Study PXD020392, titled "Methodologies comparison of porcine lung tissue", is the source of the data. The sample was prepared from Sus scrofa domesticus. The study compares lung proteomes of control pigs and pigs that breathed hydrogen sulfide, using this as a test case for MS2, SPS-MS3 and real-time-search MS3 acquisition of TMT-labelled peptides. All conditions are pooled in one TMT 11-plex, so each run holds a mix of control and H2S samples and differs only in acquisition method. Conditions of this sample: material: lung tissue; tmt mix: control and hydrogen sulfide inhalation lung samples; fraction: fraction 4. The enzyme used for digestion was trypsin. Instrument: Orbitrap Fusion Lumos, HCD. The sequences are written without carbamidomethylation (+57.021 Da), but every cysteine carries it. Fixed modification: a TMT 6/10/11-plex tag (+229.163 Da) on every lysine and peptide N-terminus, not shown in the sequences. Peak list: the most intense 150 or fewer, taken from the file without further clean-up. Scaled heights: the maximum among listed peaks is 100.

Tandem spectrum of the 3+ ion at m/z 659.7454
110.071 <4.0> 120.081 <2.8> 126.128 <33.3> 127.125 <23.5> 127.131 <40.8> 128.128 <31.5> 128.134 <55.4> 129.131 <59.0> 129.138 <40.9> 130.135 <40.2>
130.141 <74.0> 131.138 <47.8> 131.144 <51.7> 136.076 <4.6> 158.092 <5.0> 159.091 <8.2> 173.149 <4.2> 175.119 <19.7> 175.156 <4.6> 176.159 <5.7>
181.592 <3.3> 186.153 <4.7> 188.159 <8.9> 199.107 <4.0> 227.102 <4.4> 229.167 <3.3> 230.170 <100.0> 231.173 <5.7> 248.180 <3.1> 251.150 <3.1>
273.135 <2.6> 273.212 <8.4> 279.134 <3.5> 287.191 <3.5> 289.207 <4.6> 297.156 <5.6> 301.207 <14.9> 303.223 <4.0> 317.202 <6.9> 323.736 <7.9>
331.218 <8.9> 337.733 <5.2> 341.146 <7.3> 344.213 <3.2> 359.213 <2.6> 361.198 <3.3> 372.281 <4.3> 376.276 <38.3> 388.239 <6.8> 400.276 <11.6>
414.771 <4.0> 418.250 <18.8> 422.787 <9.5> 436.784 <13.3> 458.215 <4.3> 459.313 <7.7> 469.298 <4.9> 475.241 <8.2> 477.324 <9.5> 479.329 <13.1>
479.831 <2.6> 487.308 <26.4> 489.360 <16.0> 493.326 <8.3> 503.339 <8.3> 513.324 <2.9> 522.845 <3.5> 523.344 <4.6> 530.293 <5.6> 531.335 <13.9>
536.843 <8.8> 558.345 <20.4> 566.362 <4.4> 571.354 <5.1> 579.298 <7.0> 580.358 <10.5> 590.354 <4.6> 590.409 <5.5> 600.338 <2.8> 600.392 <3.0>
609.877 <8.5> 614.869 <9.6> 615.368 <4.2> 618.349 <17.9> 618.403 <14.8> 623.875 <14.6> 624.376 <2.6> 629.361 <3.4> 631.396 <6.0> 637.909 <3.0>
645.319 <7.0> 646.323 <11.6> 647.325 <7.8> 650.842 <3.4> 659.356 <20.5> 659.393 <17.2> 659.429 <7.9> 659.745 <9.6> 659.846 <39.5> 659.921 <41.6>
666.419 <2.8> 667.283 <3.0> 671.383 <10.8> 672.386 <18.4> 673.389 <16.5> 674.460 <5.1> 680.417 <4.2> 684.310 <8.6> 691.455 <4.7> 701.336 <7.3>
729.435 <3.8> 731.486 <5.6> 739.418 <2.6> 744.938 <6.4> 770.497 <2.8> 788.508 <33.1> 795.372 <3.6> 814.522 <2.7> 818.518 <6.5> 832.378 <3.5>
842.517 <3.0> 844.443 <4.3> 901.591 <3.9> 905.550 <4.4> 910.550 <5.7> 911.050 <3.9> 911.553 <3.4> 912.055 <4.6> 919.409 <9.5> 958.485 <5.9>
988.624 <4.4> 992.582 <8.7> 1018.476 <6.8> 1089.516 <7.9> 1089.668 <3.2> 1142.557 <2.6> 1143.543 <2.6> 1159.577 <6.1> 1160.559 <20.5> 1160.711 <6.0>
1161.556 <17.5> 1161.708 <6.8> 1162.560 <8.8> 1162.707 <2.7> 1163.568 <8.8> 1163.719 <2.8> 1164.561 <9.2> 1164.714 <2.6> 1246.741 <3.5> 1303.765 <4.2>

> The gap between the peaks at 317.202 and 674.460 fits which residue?
Observed 357.258, residue mass 357.258, matched to lysine (K) with a TMT 6/10/11-plex tag.

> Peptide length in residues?
12 amino acid residues.

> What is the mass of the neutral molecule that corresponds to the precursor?
A neutral mass of 1976.214 Da follows from (m/z − 1.00728) × 3.

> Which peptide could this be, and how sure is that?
{"SKPTISSSIELK": 0.99}

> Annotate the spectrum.
mz,ion
126.128,tag reporter
127.125,tag reporter
127.131,tag reporter
128.128,tag reporter
128.134,tag reporter
129.131,tag reporter
129.138,tag reporter
130.135,tag reporter
130.141,tag reporter
131.138,tag reporter
131.144,tag reporter
230.170,tag ion
231.173,tag ion iso1
289.207,a1
317.202,b1
337.733,b2^2
376.276,y1
436.784,b4^2
489.360,y2
493.326,b5^2
536.843,b6^2
571.354,b7-H2O^2
580.358,b7^2
600.392,y3-H2O
614.869,b8-H2O^2
615.368,b8-H2O^2 iso1
618.403,y3
623.875,b8^2
624.376,b8^2 iso1
659.745,prec^3
674.460,b2
680.417,b9^2
731.486,y4
744.938,b10^2
818.518,y5
905.550,y6
992.582,y7
1246.741,b8
1303.765,y10
Another precursor seems to contribute: AVSMPENWR, charge 2, m/z 659.84; its peaks: y1 175.119, y2 361.198, b2 400.276, y3 475.241, b3 487.308, b4 618.349, y5 701.336, y6 832.378, b6 844.443, y7 919.409, b7 958.485, y8 1018.476